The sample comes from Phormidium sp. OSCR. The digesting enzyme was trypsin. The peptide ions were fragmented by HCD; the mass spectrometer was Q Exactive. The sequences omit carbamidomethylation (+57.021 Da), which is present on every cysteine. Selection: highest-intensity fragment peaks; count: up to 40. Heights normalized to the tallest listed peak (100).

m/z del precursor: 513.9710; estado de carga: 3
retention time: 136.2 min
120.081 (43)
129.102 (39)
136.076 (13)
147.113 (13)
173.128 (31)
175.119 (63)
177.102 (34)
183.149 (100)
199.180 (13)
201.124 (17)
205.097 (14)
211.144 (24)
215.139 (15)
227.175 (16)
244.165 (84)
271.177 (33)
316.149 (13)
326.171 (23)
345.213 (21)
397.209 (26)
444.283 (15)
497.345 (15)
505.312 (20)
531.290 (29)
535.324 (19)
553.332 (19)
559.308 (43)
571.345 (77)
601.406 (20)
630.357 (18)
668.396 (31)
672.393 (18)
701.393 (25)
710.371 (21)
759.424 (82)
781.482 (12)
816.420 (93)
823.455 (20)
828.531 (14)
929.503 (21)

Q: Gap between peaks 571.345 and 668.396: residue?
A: With a residue mass of 97.053, proline (P) matches the gap of 97.051.

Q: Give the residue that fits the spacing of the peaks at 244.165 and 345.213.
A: Taking the difference yields 101.048, in agreement with threonine (T), residue mass 101.048.

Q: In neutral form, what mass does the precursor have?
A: It is 1538.891 Da, since (m/z − 1.00728) × 3 gives that value.

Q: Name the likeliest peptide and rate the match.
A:
* KILTDPLSIDVTPK, 99%

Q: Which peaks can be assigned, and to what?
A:
y1	147.113
y2	244.165
y3	345.213
y4	444.283
y5	559.308
y6	672.393
y7	759.424
b5	571.345
b6	668.396
b7	781.482
y1-18	129.102
b5-18	553.332
internal-SID	316.149
internal-DPL	326.171

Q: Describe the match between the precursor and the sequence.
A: The mass error is -0.5 ppm, as the calculated m/z is 513.9713.